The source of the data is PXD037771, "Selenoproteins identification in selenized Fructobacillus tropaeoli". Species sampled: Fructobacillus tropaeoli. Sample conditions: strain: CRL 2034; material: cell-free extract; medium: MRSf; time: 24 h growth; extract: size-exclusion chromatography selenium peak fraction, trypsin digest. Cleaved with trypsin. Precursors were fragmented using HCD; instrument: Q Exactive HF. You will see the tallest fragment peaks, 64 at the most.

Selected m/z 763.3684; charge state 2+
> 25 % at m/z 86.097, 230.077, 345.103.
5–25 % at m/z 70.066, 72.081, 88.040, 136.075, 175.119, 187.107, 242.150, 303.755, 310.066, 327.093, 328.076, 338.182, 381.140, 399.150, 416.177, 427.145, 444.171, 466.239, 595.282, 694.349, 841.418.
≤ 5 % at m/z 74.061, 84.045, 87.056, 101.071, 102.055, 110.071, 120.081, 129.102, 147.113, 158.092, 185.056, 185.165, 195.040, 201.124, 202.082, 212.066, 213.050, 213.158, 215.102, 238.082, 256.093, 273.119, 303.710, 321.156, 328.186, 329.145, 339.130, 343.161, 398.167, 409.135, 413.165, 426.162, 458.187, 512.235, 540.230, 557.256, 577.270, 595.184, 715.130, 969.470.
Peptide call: DNDVLQFVEQYR (0.99)
Mods: none
Calculated monoisotopic mass: 1524.7209 Da
Precursor error: +0.9 ppm
Matched intensity: 83%
Bond coverage: 10 of 11
Taxon: Fructobacillus tropaeoli
Precursor neutral mass: 1524.722 Da
Order not fixed by the main ion series: D1-N2
Explained peaks:
72.081: immonium V
84.045: immonium E-H2O
86.097: immonium L/I
87.056: immonium N
88.040: a1
101.071: immonium Q
102.055: immonium E
120.081: immonium F
136.075: immonium Y
158.092: y1-NH3
175.119: y1
185.165: int. VL-CO
187.107: int. DV-CO
202.082: a2
212.066: b2-H2O
213.050: b2-NH3
213.158: int. VL
215.102: int. DV
230.077: b2
242.150: int. LQ
321.156: y2-NH3
327.093: b3-H2O
328.076: b3-NH3
328.186: int. DVL
329.145: int. NDV
338.182: y2
345.103: b3
416.177: a4
426.162: b4-H2O
427.145: b4-NH3
444.171: b4
466.239: y3
540.230: b5-NH3
557.256: b5
577.270: y4-H2O
595.282: y4
694.349: y5
841.418: y6
969.470: y7